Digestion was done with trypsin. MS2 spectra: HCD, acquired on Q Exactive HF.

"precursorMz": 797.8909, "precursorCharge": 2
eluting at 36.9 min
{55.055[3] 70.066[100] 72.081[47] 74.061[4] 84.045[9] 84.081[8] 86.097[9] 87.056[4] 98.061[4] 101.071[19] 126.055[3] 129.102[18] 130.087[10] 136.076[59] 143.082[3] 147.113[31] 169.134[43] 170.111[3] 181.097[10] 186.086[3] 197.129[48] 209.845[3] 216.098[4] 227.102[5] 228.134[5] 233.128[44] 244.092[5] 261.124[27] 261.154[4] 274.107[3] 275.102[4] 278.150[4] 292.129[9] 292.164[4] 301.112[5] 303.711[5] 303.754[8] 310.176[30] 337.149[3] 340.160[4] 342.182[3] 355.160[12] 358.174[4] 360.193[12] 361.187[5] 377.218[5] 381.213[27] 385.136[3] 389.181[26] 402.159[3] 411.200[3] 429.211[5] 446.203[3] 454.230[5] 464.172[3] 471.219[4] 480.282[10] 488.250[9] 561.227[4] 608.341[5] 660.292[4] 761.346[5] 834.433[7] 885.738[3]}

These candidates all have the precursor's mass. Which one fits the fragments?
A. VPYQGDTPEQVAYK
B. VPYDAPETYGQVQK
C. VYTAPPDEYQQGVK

Option A: VPYQGDTPEQVAYK.

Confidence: near certain
What each peak is:
70.066 → immonium P
72.081 → immonium V
74.061 → immonium T
84.045 → immonium E-H2O
84.081 → immonium K-NH3
101.071 → immonium Q
129.102 → y(1)-H2O+
130.087 → y(1)-NH3+
136.076 → immonium Y
147.113 → y(1)+
169.134 → a(2)+
186.086 → internal QG
197.129 → b(2)+
227.102 → internal PE
228.134 → internal QV
233.128 → internal PY-CO
261.124 → internal PY
292.129 → internal YQ
292.164 → y(2)-H2O+
301.112 → internal QGD
310.176 → y(2)+
337.149 → internal PEQ-H2O
342.182 → b(3)-H2O+
355.160 → internal PEQ
360.193 → b(3)+
381.213 → y(3)+
389.181 → internal PYQ
402.159 → internal QGDT
446.203 → internal PYQG
454.230 → internal PEQV
471.219 → b(4)-NH3+
480.282 → y(4)+
488.250 → b(4)+
561.227 → internal PYQGD
608.341 → y(5)+
660.292 → b(6)+
761.346 → b(7)+
834.433 → y(7)+